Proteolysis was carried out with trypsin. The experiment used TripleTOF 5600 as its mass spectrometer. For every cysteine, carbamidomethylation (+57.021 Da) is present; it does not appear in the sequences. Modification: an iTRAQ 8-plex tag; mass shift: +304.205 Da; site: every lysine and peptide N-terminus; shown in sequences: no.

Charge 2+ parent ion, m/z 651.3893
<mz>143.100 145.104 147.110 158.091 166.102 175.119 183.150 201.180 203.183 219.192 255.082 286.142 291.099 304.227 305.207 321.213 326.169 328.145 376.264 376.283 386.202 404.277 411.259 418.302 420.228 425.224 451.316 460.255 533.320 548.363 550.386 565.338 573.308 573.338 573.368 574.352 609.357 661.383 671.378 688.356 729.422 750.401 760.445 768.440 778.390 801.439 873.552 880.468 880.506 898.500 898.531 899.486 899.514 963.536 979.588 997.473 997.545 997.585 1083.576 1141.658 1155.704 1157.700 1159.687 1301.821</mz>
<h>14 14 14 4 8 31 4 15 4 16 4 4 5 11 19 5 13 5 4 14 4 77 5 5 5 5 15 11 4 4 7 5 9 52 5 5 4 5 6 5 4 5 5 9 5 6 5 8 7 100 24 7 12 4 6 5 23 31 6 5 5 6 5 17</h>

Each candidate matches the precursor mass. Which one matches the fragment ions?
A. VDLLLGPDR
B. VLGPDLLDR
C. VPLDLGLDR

Chosen: C (VPLDLGLDR).

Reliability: very strong, 99%
Labelled peaks:
158.091: y1-NH3
175.119: y1
286.142: DLG internal
326.169: PLD internal
376.283: a1
386.202: y3-NH3
404.277: b1
460.255: y4
573.338: y5
609.357: PLDLGL internal
688.356: y6
801.439: y7
880.506: y8-H2O
898.500: y8